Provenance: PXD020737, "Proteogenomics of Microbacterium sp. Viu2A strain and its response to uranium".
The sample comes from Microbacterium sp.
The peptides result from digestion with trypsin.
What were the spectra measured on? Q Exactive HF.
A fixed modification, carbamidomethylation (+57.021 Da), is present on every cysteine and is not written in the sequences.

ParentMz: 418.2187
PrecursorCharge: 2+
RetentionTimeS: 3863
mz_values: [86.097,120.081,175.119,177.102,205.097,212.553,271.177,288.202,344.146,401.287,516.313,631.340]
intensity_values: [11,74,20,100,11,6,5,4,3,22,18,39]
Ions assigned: 86.097: L/I immonium, 120.081: F immonium, 175.119: y1, 177.102: a2, 205.097: b2, 271.177: y2-NH3, 288.202: y2, 344.146: internal DDI, 401.287: y3, 516.313: y4, 631.340: y5
ID: GFDDIIR
Assignment confidence: 99%
Not ruled out: none close
Modifications: none
Molecular formula: C37H58N10O12
Intensity explained: 98%
Bond coverage: 5 of 6
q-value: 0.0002
Measured neutral mass: 834.423 Da
Order taken from the database: G1-F2